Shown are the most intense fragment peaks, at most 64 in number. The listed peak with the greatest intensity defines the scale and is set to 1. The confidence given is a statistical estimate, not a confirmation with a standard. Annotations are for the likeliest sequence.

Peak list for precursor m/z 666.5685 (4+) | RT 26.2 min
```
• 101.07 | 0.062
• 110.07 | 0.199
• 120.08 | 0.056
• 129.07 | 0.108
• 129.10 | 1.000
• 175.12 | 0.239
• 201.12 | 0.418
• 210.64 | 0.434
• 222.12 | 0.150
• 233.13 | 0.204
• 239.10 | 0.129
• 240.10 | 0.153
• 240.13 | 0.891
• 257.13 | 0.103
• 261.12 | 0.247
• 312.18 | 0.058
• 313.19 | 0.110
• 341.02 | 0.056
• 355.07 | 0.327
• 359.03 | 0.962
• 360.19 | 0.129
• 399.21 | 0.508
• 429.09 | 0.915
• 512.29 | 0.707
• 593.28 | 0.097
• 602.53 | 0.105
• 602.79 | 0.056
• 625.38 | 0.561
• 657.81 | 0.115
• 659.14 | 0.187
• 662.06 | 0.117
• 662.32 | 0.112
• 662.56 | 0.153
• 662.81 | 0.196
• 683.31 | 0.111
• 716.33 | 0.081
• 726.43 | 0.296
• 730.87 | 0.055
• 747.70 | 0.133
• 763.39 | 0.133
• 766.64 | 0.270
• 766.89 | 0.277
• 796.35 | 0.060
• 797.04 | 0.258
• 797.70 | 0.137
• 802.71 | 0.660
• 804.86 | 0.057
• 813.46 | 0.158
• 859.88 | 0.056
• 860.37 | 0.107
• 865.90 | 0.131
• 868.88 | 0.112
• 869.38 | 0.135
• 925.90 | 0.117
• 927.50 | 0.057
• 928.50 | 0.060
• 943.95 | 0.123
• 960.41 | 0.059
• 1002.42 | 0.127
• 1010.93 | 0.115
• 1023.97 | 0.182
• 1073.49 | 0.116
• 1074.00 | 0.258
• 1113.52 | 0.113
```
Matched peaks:
101.07	immonium Q
110.07	immonium H
120.08	immonium F
175.12	y1
201.12	int IS
233.13	int PY-CO
240.13	b2-H2O
261.12	int PY
312.18	y2
313.19	y5(2+)
360.19	int PYV
399.21	y3
512.29	y4
625.38	y5
662.06	parent-H2O(4+)
662.32	parent-NH3(4+)
662.56	parent-NH3(4+)+i
662.81	parent-NH3(4+)+2i
726.43	y6
802.71	y21(3+)
804.86	b14(2+)
813.46	y7
859.88	b15-H2O(2+)
860.37	b15-NH3(2+)
865.90	y15(2+)
868.88	b15(2+)
869.38	b15(2+)+i
925.90	b16(2+)
927.50	y8
928.50	y8+i
943.95	y17(2+)
960.41	b17-H2O(2+)
1010.93	b18-H2O(2+)
1023.97	y18(2+)
1073.49	y19(2+)
1074.00	y19(2+)+i
Best hit: EKPYVC(cam)GVC(cam)GHSFSQNSTLISHR, 0.99
Mods: carbamidomethylation on C6 and carbamidomethylation on C9; Matched intensity: 54%; Backbone bonds with an ion: 14 of 22; Neutral mass: 2662.245 Da; Residues the ladder does not order: E1-K2, P3-Y4, G7-V8, C9-S14

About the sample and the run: organism=Homo sapiens. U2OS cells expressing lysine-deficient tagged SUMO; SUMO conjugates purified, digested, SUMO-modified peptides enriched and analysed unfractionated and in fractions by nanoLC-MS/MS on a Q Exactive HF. The sample: strain: U2OS; material: cells; method: Q Exactive HF; fraction: F5. Enzymatic digestion was performed using trypsin. Acquired with HCD fragmentation.